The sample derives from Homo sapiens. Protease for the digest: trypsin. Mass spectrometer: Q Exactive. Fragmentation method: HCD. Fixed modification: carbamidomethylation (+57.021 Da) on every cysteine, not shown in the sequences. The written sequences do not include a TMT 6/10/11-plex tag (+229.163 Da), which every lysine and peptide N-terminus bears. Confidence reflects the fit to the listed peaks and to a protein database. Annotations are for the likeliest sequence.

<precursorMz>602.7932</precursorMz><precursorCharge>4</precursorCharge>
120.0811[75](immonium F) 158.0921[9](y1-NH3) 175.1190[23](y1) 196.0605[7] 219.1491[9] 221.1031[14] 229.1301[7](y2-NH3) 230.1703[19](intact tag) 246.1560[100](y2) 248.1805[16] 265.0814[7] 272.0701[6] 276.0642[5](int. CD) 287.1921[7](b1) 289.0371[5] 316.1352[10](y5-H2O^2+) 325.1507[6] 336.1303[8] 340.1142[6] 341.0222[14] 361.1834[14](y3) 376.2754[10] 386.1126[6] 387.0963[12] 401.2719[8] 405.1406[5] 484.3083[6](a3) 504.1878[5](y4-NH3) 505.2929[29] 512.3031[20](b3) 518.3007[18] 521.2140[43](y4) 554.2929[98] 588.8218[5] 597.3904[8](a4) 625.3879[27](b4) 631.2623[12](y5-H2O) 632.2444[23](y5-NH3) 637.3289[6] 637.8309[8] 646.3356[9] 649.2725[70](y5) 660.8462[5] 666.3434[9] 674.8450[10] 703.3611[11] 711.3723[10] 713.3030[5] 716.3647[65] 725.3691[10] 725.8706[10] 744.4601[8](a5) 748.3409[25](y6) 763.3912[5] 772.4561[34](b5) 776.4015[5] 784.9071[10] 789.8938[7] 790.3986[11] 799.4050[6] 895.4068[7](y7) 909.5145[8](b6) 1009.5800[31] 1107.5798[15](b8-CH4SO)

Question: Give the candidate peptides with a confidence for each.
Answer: GPQLFHM(ox)DPSGTFVQCDAR [fairly confident, 90%]

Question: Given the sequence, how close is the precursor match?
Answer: We calculate m/z 602.7886, so the error is +7.7 ppm.

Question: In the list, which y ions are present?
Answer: y1, y2, y3, y4, y5, y6 and y7.

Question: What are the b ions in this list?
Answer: b1, b3, b4, b5 and b6.